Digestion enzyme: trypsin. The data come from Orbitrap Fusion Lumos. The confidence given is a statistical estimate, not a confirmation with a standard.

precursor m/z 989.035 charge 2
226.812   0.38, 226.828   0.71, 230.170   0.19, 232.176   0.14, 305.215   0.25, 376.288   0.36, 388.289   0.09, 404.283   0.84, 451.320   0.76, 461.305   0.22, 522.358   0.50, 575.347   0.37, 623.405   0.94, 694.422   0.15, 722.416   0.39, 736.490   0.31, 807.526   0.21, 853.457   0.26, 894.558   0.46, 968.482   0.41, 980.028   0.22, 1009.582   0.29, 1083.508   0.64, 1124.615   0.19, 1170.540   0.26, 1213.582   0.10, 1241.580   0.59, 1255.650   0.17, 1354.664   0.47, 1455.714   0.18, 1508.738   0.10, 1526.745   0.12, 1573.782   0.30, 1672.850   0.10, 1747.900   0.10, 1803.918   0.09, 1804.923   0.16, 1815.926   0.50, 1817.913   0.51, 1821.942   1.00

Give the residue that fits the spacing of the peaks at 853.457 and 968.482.
The interval measures 115.025 and matches aspartate (D), residue mass 115.027.

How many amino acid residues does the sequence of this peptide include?
Residues: 13.

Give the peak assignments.
451.320 y(1); 522.358 y(2); 623.405 y(3); 736.490 y(4); 807.526 y(5); 894.558 y(6); 1009.582 y(7); 1124.615 y(8); 1255.650 y(9); 1573.782 y(12); 404.283 b(1); 461.305 b(2); 575.347 b(3); 722.416 b(4); 853.457 b(5); 968.482 b(6); 1083.508 b(7); 1170.540 b(8); 1241.580 b(9); 1354.664 b(10); 1455.714 b(11); 1526.745 b(12); 1508.738 b(12)-18; 376.288 a(1); 694.422 a(4); 1213.582 a(9); 980.028 parent-18^2; 305.215 whole tag

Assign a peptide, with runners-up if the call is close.
[TMTpro]-VGNFMDDSAITAK[TMTpro] (confidence 0.99)

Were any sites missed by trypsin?
Missed sites: 0.

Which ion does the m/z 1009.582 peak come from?
That's y(7) at m/z 1009.582, in other words the last 7 residues (DSAITAK), charge 1+.

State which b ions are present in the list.
b1, b2, b3, b4, b5, b6, b7, b8, b9, b10, b11 and b12.

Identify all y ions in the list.
y1, y2, y3, y4, y5, y6, y7, y8, y9 and y12.